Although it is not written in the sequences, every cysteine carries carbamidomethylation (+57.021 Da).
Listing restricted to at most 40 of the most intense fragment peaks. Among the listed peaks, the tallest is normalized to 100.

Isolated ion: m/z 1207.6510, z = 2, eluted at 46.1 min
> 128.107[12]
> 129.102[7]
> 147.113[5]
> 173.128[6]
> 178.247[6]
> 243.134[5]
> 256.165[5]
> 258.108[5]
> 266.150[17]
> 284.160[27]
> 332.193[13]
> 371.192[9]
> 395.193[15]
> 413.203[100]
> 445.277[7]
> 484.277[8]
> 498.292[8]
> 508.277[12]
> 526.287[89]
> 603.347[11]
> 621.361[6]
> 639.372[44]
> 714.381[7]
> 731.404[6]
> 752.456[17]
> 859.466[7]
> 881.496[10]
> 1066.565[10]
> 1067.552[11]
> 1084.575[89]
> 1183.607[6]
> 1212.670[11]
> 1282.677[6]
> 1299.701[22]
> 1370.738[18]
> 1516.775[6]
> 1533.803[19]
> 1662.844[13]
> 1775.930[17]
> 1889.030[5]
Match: (ac)-IQELILEYASKPQQQGTLGQK (90%)
Mods: acetylation on the N-terminus
Formula: C107H176N28O35
Share of listed intensity explained: 96%
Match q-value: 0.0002
Order taken from the database: I1-Q2, P12-Q13, G16-T17, G19-Q20
Peaks accounted for: a1 = 128.107 | y1-H2O = 129.102 | y1 = 147.113 | internal-EL = 243.134 | a2 = 256.165 | internal-QE = 258.108 | b2-H2O = 266.150 | b2 = 284.160 | y3 = 332.193 | internal-QEL = 371.192 | b3-H2O = 395.193 | b3 = 413.203 | y4 = 445.277 | internal-QELI = 484.277 | a4 = 498.292 | b4-H2O = 508.277 | b4 = 526.287 | y6 = 603.347 | b5-H2O = 621.361 | b5 = 639.372 | y7 = 731.404 | b6 = 752.456 | y8 = 859.466 | b7 = 881.496 | y10-H2O = 1066.565 | y10-NH3 = 1067.552 | y10 = 1084.575 | y11 = 1212.670 | y12-NH3 = 1282.677 | y12 = 1299.701 | y13 = 1370.738 | y14-NH3 = 1516.775 | y14 = 1533.803 | y15 = 1662.844 | y16 = 1775.930

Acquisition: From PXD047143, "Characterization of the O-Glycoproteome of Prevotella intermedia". Biological source: Prevotella intermedia ATCC 25611 = DSM 20706. Proteolytic enzyme: trypsin. Note that the instrument was Orbitrap Fusion Lumos.